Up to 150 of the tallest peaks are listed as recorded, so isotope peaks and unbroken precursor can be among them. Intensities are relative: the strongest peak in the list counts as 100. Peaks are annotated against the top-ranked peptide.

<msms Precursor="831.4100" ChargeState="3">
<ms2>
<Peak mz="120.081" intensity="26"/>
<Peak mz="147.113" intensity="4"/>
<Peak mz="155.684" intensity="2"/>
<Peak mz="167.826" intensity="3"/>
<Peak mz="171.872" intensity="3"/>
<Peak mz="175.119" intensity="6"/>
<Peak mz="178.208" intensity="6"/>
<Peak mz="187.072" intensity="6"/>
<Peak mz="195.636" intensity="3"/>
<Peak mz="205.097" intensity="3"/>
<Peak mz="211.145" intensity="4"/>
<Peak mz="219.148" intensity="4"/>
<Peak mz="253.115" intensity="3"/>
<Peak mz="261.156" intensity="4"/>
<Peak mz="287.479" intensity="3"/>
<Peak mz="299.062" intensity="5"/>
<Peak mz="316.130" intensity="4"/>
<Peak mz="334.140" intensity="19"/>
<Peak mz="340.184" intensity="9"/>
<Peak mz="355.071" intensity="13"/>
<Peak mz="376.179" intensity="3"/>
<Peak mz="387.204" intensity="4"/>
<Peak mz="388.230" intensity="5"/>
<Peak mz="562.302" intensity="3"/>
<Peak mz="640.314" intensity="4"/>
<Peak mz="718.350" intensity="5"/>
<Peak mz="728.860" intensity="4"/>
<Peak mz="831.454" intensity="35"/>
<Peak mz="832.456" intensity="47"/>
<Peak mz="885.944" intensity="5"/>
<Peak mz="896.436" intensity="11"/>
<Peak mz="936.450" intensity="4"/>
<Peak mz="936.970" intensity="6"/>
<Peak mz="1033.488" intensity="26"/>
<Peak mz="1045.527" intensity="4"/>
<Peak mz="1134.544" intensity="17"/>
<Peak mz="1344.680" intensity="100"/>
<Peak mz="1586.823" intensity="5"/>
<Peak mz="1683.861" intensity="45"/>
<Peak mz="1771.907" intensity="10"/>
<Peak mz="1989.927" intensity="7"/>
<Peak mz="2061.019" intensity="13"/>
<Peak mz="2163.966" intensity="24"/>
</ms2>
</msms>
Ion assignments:
175.119  y(1) +R
388.230  y(4) +AAA
640.314  y(6) +HD
896.436  y(8) +QQ
1033.488  y(9) +H
1134.544  y(10) +T
1344.680  y(12) +PL
1586.823  y(14) +LE
1683.861  y(15) +P
885.944  y(16)(2+) +S
187.072  b(2) +EG
334.140  b(3) +F
1989.927  b(18)
376.179  y(7)-NH3(2+)
728.860  y(13)-NH3(2+)
316.130  b(3)-H2O
205.097  internal-GF
211.145  internal-PL
340.184  internal-PLE
120.081  imm F
Peptide: EGFVSTTSPLEPLTHQQHDAAAR (99%)
Mods: none
Calculated mass: 2491.2092 Da
Precursor error: -0.4 ppm
Intensity explained: 60%
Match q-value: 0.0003
Species: Trichoplusia ni

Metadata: The study covers Spodoptera frugiperda and Trichoplusia ni. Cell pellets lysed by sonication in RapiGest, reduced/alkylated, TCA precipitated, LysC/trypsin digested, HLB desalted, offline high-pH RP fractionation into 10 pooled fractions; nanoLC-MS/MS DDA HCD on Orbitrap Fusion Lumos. Sample details: strain: High Five; material: cells; extract: tryptic peptides, high pH reversed-phase prefractionated; method: MaxQuant Andromeda peak list, HCD FTMS. Proteins were subjected to digestion with trypsin. These are deconvoluted peaks, so an ion of higher charge, the precursor included, can appear at its 1+ m/z.